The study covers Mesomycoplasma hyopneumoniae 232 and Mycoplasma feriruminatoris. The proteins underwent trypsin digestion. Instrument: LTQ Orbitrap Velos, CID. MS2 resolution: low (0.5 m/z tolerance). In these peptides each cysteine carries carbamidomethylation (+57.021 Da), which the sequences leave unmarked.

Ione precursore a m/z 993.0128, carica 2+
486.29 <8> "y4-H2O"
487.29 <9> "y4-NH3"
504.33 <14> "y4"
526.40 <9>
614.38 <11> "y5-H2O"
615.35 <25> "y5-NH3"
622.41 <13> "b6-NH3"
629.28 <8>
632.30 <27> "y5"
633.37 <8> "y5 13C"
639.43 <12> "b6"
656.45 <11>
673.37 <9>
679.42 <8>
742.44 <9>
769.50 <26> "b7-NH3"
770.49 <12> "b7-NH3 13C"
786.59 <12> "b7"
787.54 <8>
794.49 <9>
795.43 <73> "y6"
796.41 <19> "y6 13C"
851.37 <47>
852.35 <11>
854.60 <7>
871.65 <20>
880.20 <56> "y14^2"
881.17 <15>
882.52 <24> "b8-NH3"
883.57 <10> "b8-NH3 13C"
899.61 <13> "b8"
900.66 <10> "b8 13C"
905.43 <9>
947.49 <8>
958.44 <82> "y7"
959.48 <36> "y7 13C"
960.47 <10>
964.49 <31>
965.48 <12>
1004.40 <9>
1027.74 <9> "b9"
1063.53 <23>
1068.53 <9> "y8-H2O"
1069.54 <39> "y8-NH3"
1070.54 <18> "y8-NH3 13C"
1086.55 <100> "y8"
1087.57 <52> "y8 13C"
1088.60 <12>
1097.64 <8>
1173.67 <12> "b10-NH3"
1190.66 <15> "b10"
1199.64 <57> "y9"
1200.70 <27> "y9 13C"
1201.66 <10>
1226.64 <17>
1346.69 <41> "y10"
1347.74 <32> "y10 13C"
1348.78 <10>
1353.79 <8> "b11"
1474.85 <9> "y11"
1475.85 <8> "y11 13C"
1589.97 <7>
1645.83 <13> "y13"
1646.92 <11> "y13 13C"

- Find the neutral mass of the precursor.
  Result 1984.011 Da; calc: (m/z − 1.00728) × 2.

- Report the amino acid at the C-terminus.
  Residue: lysine (K).

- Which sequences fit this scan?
  ILLGNQFIQYYQQNDK [0.99]